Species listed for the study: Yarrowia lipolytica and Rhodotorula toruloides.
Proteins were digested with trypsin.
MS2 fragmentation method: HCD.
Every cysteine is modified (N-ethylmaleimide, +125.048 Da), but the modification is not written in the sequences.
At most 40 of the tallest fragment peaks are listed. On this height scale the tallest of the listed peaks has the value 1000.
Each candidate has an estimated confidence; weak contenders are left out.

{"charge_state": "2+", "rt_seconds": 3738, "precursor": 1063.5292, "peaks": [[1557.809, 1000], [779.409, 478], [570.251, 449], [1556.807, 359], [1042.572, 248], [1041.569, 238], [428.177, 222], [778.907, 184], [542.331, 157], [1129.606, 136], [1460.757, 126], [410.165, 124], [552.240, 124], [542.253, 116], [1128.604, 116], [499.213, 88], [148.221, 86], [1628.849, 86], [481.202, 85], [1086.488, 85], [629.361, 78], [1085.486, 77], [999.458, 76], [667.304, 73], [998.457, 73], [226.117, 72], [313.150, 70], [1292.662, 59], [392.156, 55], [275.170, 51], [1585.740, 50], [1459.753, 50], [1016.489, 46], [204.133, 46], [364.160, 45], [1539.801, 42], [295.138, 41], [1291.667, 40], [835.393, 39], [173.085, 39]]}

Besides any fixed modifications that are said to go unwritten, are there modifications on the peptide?
Nope.

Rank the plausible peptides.
PGASDAAPPAYSPPAFSPGLAGK - secure, 99%

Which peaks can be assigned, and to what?
204.13: y2+ | 275.17: y3+ | 542.33: y6+ | 629.36: y7+ | 1041.57: y11+ | 1128.60: y12+ | 1291.67: y13+ | 1459.75: y15+ | 1556.81: y16+ | 778.91: y16++ | 226.12: b3+ | 313.15: b4+ | 428.18: b5+ | 499.21: b6+ | 570.25: b7+ | 667.30: b8+ | 835.39: b10+ | 998.46: b11+ | 1085.49: b12+ | 295.14: b4-H2O+ | 410.17: b5-H2O+ | 481.20: b6-H2O+ | 552.24: b7-H2O+ | 542.25: a7+ | 999.46: b11+ M+1 | 1042.57: y11+ M+1 | 1086.49: b12+ M+1 | 1129.61: y12+ M+1 | 1292.66: y13+ M+1

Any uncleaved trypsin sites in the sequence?
Zero.

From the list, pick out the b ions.
b3, b4, b5, b6, b7, b8, b10, b11 and b12.

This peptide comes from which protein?
BY PROTMAP: gi|472585185|gb|EMS22751.1| BAR adaptor protein [Rhodosporidium toruloides NP11] gi|647400049|emb|CDR45154.1| RHTO0S10e05644g1_1 [Rhodosporidium toruloides] (FGENESH: predicted gene_6.170, A0A0K3CFP3, Rhodotorula toruloides), residues 321 to 343.